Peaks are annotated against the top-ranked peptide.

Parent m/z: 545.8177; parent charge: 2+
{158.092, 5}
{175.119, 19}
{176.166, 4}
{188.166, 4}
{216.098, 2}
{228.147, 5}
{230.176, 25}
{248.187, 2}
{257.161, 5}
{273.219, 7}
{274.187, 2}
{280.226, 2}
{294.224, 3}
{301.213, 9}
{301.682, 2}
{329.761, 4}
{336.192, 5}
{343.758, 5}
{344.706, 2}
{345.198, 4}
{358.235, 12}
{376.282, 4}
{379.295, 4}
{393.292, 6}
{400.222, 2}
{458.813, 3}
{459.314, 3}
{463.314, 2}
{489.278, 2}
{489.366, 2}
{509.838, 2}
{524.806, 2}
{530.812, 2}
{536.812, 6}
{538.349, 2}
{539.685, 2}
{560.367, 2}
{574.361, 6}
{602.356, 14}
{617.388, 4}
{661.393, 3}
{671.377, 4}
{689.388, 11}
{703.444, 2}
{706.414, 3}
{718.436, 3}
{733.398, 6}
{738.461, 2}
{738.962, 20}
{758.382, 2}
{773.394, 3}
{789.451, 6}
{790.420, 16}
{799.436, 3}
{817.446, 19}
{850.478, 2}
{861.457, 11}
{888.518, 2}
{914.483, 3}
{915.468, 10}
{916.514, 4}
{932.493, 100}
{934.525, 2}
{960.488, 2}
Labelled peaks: b(6) at 817.446, y(1) at 175.119, y(7) at 790.420, b(4) at 602.356, b(2) at 358.235, b(5) at 689.388, a(6) at 789.451, y(6) at 733.398, precursor-H2O++ at 536.812, y(1)-NH3 at 158.092, y(2)-NH3 at 257.161, b(5)-H2O at 671.377, b(7) at 916.514, a(5) at 661.393, b(6)-H2O at 799.436, y(7)-NH3 at 773.394, a(7) at 888.518, y(2) at 274.187, y(4) at 489.278
Best hit: [+229.1629]-AGPFSQVR
Match probability: 99%
Could also be: n/a
PTMs: a TMT 6/10/11-plex tag on the N-terminus; Molecular formula: C46[13C]4H80N13[15N]O13; Theoretical neutral mass: 1089.6134 Da; Precursor mass error: +6.8 ppm; Matched intensity: 33%; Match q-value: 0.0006; Source protein: KHG/KDPG aldolase (eda, P0A957); Protein's organism: Escherichia coli; Order not fixed by the main ion series: P3-F4

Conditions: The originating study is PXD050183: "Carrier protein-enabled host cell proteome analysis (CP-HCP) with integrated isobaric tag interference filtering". The specimen is from Escherichia coli. Experimental condition: strain: DH5-alpha; material: cell lysate digest; medium: LB broth. Protease for the digest: trypsin. Acquisition details: instrument Orbitrap Fusion, fragmentation HCD.